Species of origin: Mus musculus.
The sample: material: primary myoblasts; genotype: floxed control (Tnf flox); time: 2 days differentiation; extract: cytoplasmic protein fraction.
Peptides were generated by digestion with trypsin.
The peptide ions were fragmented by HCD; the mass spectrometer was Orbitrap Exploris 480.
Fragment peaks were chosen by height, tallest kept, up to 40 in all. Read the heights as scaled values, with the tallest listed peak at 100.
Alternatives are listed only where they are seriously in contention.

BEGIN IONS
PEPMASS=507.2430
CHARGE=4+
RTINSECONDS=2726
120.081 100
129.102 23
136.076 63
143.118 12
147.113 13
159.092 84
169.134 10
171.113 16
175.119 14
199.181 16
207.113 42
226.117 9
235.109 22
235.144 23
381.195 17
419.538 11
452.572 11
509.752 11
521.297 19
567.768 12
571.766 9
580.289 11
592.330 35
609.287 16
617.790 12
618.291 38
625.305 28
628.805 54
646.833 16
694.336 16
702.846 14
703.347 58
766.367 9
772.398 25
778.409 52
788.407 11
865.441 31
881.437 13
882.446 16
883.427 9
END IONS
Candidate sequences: {"YVSSFWPQDYKPDTHR": "about even"}
Neutral mass: 2024.943 Da
Peak labels:
  120.081 imm(F)
  136.076 imm(Y)
  159.092 imm(W)
  175.119 y1+
  207.113 y3++
  226.117 internal PQ
  235.109 internal SF
  235.144 a2+
  419.538 y10+++
  571.766 y9-NH3++
  625.305 y5+
  628.805 y10++